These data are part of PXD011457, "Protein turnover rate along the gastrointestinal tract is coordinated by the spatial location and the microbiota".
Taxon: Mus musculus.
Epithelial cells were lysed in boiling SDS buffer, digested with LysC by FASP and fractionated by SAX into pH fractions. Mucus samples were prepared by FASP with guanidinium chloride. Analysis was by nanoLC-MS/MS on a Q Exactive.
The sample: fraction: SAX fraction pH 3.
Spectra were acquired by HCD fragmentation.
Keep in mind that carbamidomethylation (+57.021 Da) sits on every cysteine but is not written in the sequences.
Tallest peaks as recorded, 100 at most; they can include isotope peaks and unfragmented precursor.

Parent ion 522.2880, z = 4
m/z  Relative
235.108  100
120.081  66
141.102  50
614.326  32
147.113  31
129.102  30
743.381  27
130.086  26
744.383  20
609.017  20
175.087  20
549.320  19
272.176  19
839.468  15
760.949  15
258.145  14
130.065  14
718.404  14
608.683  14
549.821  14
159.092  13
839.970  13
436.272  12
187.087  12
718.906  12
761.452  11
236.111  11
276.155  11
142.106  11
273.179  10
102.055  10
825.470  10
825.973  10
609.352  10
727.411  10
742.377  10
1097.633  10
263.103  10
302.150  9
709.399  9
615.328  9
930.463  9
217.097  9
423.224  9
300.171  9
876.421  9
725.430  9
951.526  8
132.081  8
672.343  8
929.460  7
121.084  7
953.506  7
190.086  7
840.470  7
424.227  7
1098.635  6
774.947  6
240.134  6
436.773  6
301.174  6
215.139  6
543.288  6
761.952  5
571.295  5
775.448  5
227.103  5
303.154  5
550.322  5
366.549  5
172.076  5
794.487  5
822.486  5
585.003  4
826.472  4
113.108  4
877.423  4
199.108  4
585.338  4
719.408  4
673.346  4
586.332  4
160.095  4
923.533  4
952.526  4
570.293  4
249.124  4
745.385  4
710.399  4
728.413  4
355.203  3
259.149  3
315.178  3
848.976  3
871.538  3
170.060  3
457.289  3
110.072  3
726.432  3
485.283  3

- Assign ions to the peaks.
  102.055 is E immonium, 120.081 is F immonium, 121.084 is F immonium M+1, 129.102 is y1-H2O+, 130.086 is y1-NH3+, 147.113 is y1+, 235.108 is a2+, 236.111 is a2+ M+1, 258.145 is y2-H2O+, 259.149 is y2-H2O+ M+1, 263.103 is b2+, 276.155 is y2+, 300.171 is y5-NH3++, 315.178 is internal-ASR, 366.549 is y9+++, 436.272 is y7++, 436.773 is y7++ M+1, 549.320 is y9++, 549.821 is y9++ M+1, 550.322 is y9++ M+2, 585.003 is y15+++, 585.338 is y15+++ M+1, 608.683 is y16+++, 609.017 is y16+++ M+1, 609.352 is y16+++ M+2, 709.399 is internal-PEVRLN, 710.399 is internal-PEVRLN M+1, 718.404 is y12-NH3++, 718.906 is y12-NH3++ M+1, 719.408 is y12-NH3++ M+2, 871.538 is y7+, 876.421 is b8+, 877.423 is b8+ M+1, 1097.633 is y9+, 1098.635 is y9+ M+1

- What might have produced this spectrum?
  * DFASRGIEIPEVRLNLEK	0.99

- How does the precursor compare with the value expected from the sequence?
  The mass error is +0.5 ppm, as the calculated m/z is 522.2877.

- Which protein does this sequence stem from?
  Dihydrolipoyl dehydrogenase, mitochondrial (Dld, O08749), residues 105 to 122.

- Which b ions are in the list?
  b2 and b8.